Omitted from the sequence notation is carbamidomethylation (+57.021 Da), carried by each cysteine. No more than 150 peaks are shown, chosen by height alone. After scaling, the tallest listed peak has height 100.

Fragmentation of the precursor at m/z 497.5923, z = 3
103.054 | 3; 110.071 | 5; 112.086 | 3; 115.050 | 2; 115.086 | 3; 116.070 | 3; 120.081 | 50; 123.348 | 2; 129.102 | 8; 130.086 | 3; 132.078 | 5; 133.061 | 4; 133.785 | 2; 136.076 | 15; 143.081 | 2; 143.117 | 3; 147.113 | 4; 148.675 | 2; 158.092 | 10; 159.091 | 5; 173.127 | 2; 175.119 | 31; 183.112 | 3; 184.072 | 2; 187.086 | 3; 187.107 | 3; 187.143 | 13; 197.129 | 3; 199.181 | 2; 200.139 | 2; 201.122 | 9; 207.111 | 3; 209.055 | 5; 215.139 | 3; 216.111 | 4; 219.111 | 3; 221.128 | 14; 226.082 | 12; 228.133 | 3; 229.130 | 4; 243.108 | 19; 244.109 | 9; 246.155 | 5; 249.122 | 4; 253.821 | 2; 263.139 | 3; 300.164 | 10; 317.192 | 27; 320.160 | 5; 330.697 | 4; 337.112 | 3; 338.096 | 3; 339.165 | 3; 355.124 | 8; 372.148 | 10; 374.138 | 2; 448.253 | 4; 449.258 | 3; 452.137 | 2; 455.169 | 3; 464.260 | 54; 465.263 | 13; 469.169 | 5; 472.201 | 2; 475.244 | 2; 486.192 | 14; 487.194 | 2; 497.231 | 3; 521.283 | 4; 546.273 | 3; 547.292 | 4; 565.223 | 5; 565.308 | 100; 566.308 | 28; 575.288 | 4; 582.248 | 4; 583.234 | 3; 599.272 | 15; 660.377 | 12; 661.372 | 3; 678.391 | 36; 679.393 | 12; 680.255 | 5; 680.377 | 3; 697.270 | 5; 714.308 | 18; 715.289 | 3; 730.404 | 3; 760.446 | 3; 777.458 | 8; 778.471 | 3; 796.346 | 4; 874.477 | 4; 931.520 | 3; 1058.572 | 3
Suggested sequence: NQENLDVLTFAAR
Estimated confidence: almost certain, 99%
Modified residues: none
Elemental formula: C64H103N19O22
Share of listed intensity explained: 75%
Source protein: Acyl-CoA dehydrogenase family member 11 (MEDL_65081, A0A8S3V6Z5)
Residues: 232-244
Organism: Mytilus edulis
Stretches of unproven order: N1-Q2
Peak assignments:
ion	m/z
y1 +R	175.119
y2 +A	246.155
y3 +A	317.192
y4 +F	464.260
y5 +T	565.308
y6 +L	678.391
y7 +V	777.458
b2 +NQ	243.108
b3 +E	372.148
b4 +N	486.192
b5 +L	599.272
b6 +D	714.308
y1-NH3	158.092
y2-NH3	229.130
y3-NH3	300.164
y5-H2O	547.292
y6-H2O	660.377
y6-H2O²⁺	330.697
y8-H2O	874.477
b2-NH3	226.082
b3-NH3	355.124
b4-NH3	469.169
b5-NH3	582.248
b6-NH3	697.270
b7-NH3	796.346
int AA-CO	115.086
int AA	143.081
int LT-CO	187.143
int LT-H2O	197.129
int NL-CO	200.139
int LT	215.139
int FA	219.111
int TF-CO	221.128
int NL	228.133
int TF	249.122
int TFA	320.160
int ENLD	472.201
R-NH3 immonium	112.086
F immonium	120.081
y4 M+1	465.263
b4 M+1	487.194
y5 M+1	566.308
y6 M+1	679.393

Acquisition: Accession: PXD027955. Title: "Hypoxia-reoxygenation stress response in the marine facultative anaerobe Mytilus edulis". The specimen is from Mytilus edulis. Experimental condition: material: digestive gland mitochondria; extract: phosphoprotein enrichment; treatment: hypoxia-reoxygenation (10 min anoxia, 15 min reoxygenation). Cleaved with trypsin. Note that the instrument was Q Exactive.